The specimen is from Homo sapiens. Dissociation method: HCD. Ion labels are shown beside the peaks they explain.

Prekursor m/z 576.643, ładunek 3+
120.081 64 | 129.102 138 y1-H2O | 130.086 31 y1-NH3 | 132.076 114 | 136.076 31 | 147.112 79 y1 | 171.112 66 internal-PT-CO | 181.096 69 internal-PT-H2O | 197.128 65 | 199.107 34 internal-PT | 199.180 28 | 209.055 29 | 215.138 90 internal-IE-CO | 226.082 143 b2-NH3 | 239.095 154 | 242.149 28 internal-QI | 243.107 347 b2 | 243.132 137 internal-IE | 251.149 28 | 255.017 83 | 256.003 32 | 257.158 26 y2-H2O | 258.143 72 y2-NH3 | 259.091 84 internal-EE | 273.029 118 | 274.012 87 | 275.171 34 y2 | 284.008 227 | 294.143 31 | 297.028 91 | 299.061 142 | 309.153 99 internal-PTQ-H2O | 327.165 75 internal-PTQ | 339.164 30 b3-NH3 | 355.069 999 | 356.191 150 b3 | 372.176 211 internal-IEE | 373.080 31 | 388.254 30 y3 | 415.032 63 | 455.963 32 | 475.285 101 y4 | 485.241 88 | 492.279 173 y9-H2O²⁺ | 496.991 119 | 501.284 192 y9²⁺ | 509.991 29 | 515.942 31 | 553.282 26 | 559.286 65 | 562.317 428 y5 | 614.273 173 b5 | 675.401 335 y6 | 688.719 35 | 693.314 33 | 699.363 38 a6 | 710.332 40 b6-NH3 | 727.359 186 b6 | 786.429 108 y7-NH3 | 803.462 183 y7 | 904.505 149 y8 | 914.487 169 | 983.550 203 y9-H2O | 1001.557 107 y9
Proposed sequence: NQIEELPTQISSLQK, high, 99%
Chemical formula: C74H126N20O27
Source protein: Ras suppressor protein 1 (RSU1, Q15404)
Measured neutral mass: 1726.907 Da